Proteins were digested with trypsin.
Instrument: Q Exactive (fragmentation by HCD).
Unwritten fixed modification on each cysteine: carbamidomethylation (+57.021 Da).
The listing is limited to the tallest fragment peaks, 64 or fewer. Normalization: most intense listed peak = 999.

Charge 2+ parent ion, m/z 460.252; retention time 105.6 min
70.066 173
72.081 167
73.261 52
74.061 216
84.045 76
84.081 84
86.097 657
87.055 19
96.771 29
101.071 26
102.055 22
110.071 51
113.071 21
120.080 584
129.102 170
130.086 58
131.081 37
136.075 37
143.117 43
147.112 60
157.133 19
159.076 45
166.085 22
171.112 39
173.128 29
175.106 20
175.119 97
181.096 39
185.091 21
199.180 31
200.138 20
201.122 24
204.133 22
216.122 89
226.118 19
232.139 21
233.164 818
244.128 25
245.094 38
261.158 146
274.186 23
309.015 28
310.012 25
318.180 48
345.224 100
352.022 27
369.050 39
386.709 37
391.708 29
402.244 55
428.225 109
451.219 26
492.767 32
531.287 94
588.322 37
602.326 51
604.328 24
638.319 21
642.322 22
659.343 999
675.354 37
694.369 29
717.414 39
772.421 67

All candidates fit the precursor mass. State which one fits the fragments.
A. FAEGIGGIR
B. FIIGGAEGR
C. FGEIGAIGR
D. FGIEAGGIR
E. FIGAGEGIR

The answer is FIGAGEGIR, option E. b and y ions with a match: 4 for A, 5 for B, 4 for C, 6 for D and 8 for E.

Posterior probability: 98%
Fragment annotation: y(7) = 659.343, a(2) = 233.164, immonium L/I = 86.097, immonium F = 120.080, b(2) = 261.158, b(5)-H2O = 428.225, y(3) = 345.224, y(1) = 175.119, y(5) = 531.287, immonium E-H2O = 84.045, y(8) = 772.421, y(6) = 602.326, b(3) = 318.180, int. IG-CO = 143.117, int. IG = 171.112, y(7)-NH3 = 642.322, immonium E = 102.055